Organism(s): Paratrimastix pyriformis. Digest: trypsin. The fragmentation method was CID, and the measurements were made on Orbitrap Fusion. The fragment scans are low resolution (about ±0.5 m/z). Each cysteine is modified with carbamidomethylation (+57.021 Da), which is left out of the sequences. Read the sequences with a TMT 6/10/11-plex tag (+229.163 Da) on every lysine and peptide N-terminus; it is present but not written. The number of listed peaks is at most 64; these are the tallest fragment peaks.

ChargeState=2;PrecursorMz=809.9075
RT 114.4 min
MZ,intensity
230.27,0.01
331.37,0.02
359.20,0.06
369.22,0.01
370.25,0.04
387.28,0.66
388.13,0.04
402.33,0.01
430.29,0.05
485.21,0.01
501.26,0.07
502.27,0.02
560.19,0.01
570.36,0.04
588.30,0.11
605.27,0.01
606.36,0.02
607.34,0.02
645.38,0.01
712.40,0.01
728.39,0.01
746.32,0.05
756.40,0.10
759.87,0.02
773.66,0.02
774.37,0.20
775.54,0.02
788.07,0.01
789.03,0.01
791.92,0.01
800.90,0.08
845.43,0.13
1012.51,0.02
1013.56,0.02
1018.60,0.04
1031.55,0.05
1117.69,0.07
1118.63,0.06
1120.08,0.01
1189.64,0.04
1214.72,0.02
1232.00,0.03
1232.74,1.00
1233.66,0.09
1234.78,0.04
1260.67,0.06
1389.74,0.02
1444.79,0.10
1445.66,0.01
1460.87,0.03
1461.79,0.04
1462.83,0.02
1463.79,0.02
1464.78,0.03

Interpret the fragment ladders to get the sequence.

The 2+ precursor at m/z 809.9075 corresponds to a neutral mass of 1617.800 Da.

y-ion series, C-terminus onward, starting at 19.018 (water plus a proton):
y? 387.28: +368.26 = an open gap
y? 502.27: +114.99 = D
y? 845.43: +343.16 = an open gap
y? 1031.55: +186.12 = W
y? 1189.64: +158.09 = possibly A + S, or G + T (order not shown)
y? 1260.67: +71.03 = A
Interval from the last y ion to the full peptide (MH+): 358.14 = E with the terminal +229.16

Here is the b series, read from the N-terminus and starting from a proton (1.007):
b1 359.20: +358.19 = E with the terminal +229.16
b2 430.29: +71.09 = A
b3 501.26: +70.97 = A
b4 588.30: +87.04 = S
b5 774.37: +186.07 = W
b7 1018.60: +244.23 = possibly D + E, or F + P, or L/I + M, or M(+15.99) + P (order not shown)
b8 1117.69: +99.09 = V
b9 1232.74: +115.05 = D
b11 1444.79: +212.05 = possibly D + P, or L/I + V (order not shown)
Beyond the last b ion, up to the whole peptide (MH+, less water): 156.01 = R

What the steps support is EAASW<244.23>VD<212.05>R; they leave the rest open.

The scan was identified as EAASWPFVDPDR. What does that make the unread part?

244.23 Da is PF, whose residues add up to 244.121.
212.05 Da is PD, whose residues add up to 212.080.
Whole peptide: calculated 1617.799 Da, measured 1617.800.

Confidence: secure, 99%
Fragment assignments: {"331.37": "a1+", "359.20": "b1+", "370.25": "y3-NH3+", "387.28": "y3+", "388.13": "y3+ isotope", "402.33": "a2+", "430.29": "b2+", "501.26": "b3+", "502.27": "y4+", "570.36": "b4-H2O+", "588.30": "b4+", "746.32": "a5+", "756.40": "b5-H2O+", "774.37": "b5+", "775.54": "b5+ isotope", "800.90": "parent-H2O++", "845.43": "y7+", "1013.56": "y8-H2O+", "1018.60": "b7+", "1031.55": "y8+", "1117.69": "b8+", "1189.64": "y10+", "1214.72": "b9-H2O+", "1232.74": "b9+", "1233.66": "b9+ isotope", "1260.67": "y11+", "1444.79": "b11+", "1445.66": "b11+ isotope"}